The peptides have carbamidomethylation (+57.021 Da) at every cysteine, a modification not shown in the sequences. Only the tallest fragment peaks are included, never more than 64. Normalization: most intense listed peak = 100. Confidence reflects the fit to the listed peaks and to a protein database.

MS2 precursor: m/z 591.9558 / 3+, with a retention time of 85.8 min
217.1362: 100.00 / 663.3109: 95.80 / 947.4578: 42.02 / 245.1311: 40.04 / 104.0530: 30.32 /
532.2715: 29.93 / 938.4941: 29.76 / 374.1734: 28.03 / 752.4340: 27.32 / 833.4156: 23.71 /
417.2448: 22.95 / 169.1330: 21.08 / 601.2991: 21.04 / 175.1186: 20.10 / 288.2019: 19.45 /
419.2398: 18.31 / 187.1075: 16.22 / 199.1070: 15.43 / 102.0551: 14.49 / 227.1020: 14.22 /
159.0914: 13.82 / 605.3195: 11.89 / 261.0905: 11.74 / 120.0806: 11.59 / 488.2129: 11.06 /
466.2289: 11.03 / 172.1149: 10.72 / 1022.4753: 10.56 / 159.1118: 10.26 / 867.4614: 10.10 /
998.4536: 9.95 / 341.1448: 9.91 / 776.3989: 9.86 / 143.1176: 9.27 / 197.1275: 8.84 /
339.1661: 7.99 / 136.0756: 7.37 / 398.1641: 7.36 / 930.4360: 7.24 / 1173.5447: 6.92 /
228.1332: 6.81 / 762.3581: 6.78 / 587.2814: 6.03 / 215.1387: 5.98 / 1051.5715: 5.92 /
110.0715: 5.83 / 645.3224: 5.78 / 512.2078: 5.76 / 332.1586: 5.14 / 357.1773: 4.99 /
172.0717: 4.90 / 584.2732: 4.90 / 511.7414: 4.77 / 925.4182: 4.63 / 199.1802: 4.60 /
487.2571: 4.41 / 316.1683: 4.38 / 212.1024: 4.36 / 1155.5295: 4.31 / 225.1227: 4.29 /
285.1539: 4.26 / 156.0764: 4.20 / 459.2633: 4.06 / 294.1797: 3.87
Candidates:
- IMEINPENGIMDELR (confidence 99%)
PTMs: none
Formula: C74H124N20O26S2
Theoretical neutral mass: 1772.8437 Da
Error: +1.0 ppm
Explained intensity: 68%
Neutral mass: 1772.846 Da
Residues the ladder does not order: I1-M2, P6-E7
Peak labels:
217.1362: 100.00 (a2+) / 663.3109: 95.80 (y5+) / 947.4578: 42.02 (y8+) / 245.1311: 40.04 (b2+) / 104.0530: 30.32 (immonium M) /
532.2715: 29.93 (y4+) / 938.4941: 29.76 (?) / 374.1734: 28.03 (b3+) / 752.4340: 27.32 (?) / 833.4156: 23.71 (y7+) /
417.2448: 22.95 (y3+) / 169.1330: 21.08 (?) / 601.2991: 21.04 (b5+) / 175.1186: 20.10 (y1+) / 288.2019: 19.45 (y2+) /
419.2398: 18.31 (?) / 187.1075: 16.22 (?) / 199.1070: 15.43 (int PE-CO) / 102.0551: 14.49 (immonium E) / 227.1020: 14.22 (int PE) /
159.0914: 13.82 (?) / 605.3195: 11.89 (?) / 261.0905: 11.74 (int ME) / 120.0806: 11.59 (?) / 488.2129: 11.06 (int MEIN) /
466.2289: 11.03 (?) / 172.1149: 10.72 (?) / 1022.4753: 10.56 (?) / 159.1118: 10.26 (?) / 867.4614: 10.10 (?) /
998.4536: 9.95 (b9+) / 341.1448: 9.91 (int NPE) / 776.3989: 9.86 (y6+) / 143.1176: 9.27 (?) / 197.1275: 8.84 (?) /
339.1661: 7.99 (int EIN-H2O) / 136.0756: 7.37 (?) / 398.1641: 7.36 (int PENG) / 930.4360: 7.24 (y8-NH3+) / 1173.5447: 6.92 (y10+) /
228.1332: 6.81 (int IN) / 762.3581: 6.78 (?) / 587.2814: 6.03 (y10++) / 215.1387: 5.98 (?) / 1051.5715: 5.92 (?) /
110.0715: 5.83 (?) / 645.3224: 5.78 (?) / 512.2078: 5.76 (?) / 332.1586: 5.14 (y5++) / 357.1773: 4.99 (int EIN) /
172.0717: 4.90 (int NG) / 584.2732: 4.90 (b5-NH3+) / 511.7414: 4.77 (?) / 925.4182: 4.63 (?) / 199.1802: 4.60 (?) /
487.2571: 4.41 (b4+) / 316.1683: 4.38 (?) / 212.1024: 4.36 (int NP) / 1155.5295: 4.31 (?) / 225.1227: 4.29 (?) /
285.1539: 4.26 (int NGI) / 156.0764: 4.20 (?) / 459.2633: 4.06 (a4+) / 294.1797: 3.87 (?)

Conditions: Species of origin: Marchantia polymorpha. The sample: run type: fraction series; material: thallus with rhizoids; pooled conditions: Tak-1, Tak-2, Mpfer-1, Mpmri-1; extract: strong cation exchange fractionation; fraction: SCX fraction 7. Cleavage enzyme: trypsin. The peptide ions were fragmented by HCD; the mass spectrometer was Q Exactive Plus.